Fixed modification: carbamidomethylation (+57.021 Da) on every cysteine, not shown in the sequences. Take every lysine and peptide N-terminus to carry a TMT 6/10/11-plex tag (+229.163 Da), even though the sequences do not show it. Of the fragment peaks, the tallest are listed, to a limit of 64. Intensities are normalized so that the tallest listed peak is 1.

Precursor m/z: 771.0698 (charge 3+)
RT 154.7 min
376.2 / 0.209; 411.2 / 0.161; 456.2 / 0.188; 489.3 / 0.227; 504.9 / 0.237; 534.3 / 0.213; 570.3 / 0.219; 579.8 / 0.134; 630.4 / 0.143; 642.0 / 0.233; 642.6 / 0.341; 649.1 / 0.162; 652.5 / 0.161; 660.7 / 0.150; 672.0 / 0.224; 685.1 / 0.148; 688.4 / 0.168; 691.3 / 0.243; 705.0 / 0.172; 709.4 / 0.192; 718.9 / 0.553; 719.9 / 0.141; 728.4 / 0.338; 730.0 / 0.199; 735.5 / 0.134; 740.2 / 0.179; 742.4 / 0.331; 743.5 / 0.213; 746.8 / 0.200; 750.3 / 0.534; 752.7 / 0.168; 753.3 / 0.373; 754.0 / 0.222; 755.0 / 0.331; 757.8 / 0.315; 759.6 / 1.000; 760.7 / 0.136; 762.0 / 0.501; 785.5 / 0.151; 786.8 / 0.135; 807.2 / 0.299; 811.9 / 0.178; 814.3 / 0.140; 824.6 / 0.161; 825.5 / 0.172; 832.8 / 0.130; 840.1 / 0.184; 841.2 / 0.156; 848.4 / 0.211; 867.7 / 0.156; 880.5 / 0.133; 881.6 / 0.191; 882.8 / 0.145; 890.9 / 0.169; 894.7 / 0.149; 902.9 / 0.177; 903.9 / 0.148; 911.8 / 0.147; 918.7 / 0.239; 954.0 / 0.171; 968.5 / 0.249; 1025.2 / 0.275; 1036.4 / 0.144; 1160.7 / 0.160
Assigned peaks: 534.3 is y5 | 688.4 is b10^2 or y12-H2O^2 | 750.3 is b4 | 753.3 is b11^2 | 807.2 is y7 | 1160.7 is b8
Possible identities: {"FIFIPALESQESWGQSSR": "fairly confident"}
Elemental formula: C103[13C]4H160N25[15N]O31 | Mass error: +1.2 ppm | Share of listed intensity explained: 12% | Protein match: Dynein heavy chain 5 (PAPYR_5946, A0ABQ8UM14) | Location: 156-173 | Organism: Paratrimastix pyriformis

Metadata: The sample originates from Paratrimastix pyriformis. The sample was digested using trypsin. The instrument was Orbitrap Fusion, and the fragmentation method was CID. Fragment masses are of low resolution, good to about 0.5 m/z.